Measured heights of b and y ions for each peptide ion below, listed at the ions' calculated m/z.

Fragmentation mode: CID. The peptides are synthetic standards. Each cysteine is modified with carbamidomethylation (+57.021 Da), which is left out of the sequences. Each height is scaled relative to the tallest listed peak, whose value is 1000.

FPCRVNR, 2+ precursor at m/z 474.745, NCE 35
m/z=175.119; rel=780; annotation=y1 | m/z=245.128; rel=405; annotation=b2 | m/z=272.669; rel=254; annotation=y4++ | m/z=289.162; rel=183; annotation=y2 | m/z=352.685; rel=432; annotation=y5++ | m/z=387.689; rel=660; annotation=b6++ | m/z=388.230; rel=660; annotation=y3 | m/z=401.211; rel=1000; annotation=y6++
m/z=405.159; rel=211; annotation=b3 | m/z=544.331; rel=279; annotation=y4 | m/z=561.260; rel=517; annotation=b4 | m/z=660.329; rel=257; annotation=b5 | m/z=704.362; rel=243; annotation=y5 | m/z=774.372; rel=947; annotation=b6 | m/z=801.415; rel=257; annotation=y6

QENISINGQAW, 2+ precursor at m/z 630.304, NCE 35
m/z=205.097; rel=401; annotation=y1 | m/z=258.108; rel=27; annotation=b2 | m/z=276.134; rel=73; annotation=y2 | m/z=372.151; rel=65; annotation=b3 | m/z=461.214; rel=19; annotation=y4 | m/z=485.235; rel=19; annotation=b4 | m/z=572.267; rel=731; annotation=b5 | m/z=575.257; rel=28; annotation=y5
m/z=685.352; rel=20; annotation=b6 | m/z=688.341; rel=959; annotation=y6 | m/z=775.373; rel=14; annotation=y7 | m/z=799.394; rel=11; annotation=b7 | m/z=856.416; rel=26; annotation=b8 | m/z=888.457; rel=17; annotation=y8 | m/z=984.474; rel=142; annotation=b9 | m/z=1002.500; rel=9; annotation=y9
m/z=1055.512; rel=1000; annotation=b10 | m/z=1131.543; rel=3; annotation=y10

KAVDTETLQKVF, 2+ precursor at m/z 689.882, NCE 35
m/z=200.139; rel=2; annotation=b2 | m/z=265.155; rel=21; annotation=y2 | m/z=299.208; rel=17; annotation=b3 | m/z=368.224; rel=4; annotation=y6++ | m/z=373.190; rel=1; annotation=b7++ | m/z=393.250; rel=39; annotation=y3 | m/z=414.235; rel=81; annotation=b4 | m/z=429.732; rel=5; annotation=b8++
m/z=483.269; rel=1; annotation=y8++ | m/z=493.761; rel=7; annotation=b9++ | m/z=515.282; rel=16; annotation=b5 | m/z=521.308; rel=15; annotation=y4 | m/z=557.809; rel=90; annotation=b10++ | m/z=590.316; rel=11; annotation=y10++ | m/z=607.343; rel=1000; annotation=b11++ | m/z=634.392; rel=13; annotation=y5
m/z=644.325; rel=41; annotation=b6 | m/z=735.440; rel=21; annotation=y6 | m/z=745.373; rel=32; annotation=b7 | m/z=858.457; rel=104; annotation=b8 | m/z=864.483; rel=11; annotation=y7 | m/z=965.530; rel=75; annotation=y8 | m/z=986.515; rel=262; annotation=b9 | m/z=1080.557; rel=23; annotation=y9
m/z=1114.610; rel=107; annotation=b10 | m/z=1179.626; rel=22; annotation=y10 | m/z=1213.679; rel=2; annotation=b11 | m/z=1250.663; rel=35; annotation=y11

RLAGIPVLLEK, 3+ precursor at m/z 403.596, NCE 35
m/z=147.113; rel=4; annotation=y1 | m/z=171.118; rel=1; annotation=b3++ | m/z=195.123; rel=1; annotation=y3++ | m/z=251.665; rel=6; annotation=y4++ | m/z=256.171; rel=58; annotation=b5++ | m/z=270.192; rel=2; annotation=b2 | m/z=276.155; rel=6; annotation=y2 | m/z=301.200; rel=1; annotation=y5++
m/z=304.698; rel=43; annotation=b6++ | m/z=341.230; rel=14; annotation=b3 | m/z=349.726; rel=1000; annotation=y6++ | m/z=354.232; rel=33; annotation=b7++ | m/z=389.239; rel=28; annotation=y3 | m/z=398.251; rel=183; annotation=b4 | m/z=410.774; rel=12; annotation=b8++ | m/z=467.316; rel=8; annotation=b9++
m/z=470.297; rel=2; annotation=y9++ | m/z=502.324; rel=34; annotation=y4 | m/z=511.335; rel=420; annotation=b5 | m/z=526.839; rel=1; annotation=y10++ | m/z=531.837; rel=8; annotation=b10++ | m/z=601.392; rel=18; annotation=y5 | m/z=608.388; rel=1; annotation=b6 | m/z=698.445; rel=195; annotation=y6
m/z=707.456; rel=9; annotation=b7 | m/z=820.540; rel=1; annotation=b8